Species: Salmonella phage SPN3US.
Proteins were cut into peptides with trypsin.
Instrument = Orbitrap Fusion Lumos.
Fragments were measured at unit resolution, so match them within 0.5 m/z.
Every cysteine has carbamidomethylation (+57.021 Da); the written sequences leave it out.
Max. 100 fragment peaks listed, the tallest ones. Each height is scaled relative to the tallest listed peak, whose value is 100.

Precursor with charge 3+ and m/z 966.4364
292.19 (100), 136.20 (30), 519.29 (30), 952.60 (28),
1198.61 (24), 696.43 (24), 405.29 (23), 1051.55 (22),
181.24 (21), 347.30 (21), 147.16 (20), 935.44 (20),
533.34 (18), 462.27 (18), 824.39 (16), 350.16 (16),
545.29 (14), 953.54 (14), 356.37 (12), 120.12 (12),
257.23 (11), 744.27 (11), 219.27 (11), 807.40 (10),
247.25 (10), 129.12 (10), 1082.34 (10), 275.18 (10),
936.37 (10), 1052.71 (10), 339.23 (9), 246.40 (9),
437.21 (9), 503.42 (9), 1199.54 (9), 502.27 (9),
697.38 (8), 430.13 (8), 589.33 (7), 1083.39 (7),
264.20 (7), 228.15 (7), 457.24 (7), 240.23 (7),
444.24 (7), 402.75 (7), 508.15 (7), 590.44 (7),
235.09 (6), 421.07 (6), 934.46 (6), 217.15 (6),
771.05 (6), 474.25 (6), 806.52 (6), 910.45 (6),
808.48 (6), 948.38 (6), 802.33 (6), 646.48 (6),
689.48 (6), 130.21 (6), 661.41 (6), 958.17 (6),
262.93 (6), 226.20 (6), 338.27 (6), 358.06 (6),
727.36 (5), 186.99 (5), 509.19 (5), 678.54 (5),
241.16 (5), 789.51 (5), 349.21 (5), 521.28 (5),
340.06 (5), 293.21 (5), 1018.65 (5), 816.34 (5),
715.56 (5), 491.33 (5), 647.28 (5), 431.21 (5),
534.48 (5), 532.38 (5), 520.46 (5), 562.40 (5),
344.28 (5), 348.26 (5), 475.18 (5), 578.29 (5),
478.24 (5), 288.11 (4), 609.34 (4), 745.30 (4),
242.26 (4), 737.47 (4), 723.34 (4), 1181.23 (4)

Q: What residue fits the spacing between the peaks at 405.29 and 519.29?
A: It works out to 114.00, which fits asparagine (N) (residue mass 114.04).

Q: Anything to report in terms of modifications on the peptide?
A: Modified: yes (oxidation on M8 and oxidation on M13).

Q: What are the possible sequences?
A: YQINPQGM(+15.99)DTSSM(+15.99)DVFVQQYADTVK 0.99

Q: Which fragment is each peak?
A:
120.12: F immonium
129.12: y1-18
136.20: Y immonium
147.16: y1
264.20: a2
275.18: b2-17
292.19: b2
347.30: y3
405.29: b3
462.27: y4
502.27: b4-17
519.29: b4
520.46: b4 13C
533.34: y5
534.48: y5 13C
696.43: y6
697.38: y6 13C
727.36: b6-17
744.27: b6
745.30: b6 13C
807.40: y7-17
808.48: y7-17 13C
934.46: y8-18
935.44: y8-17
936.37: y8-17 13C
948.38: b8
952.60: y8
953.54: y8 13C
1051.55: y9
1052.71: y9 13C
1198.61: y10
1199.54: y10 13C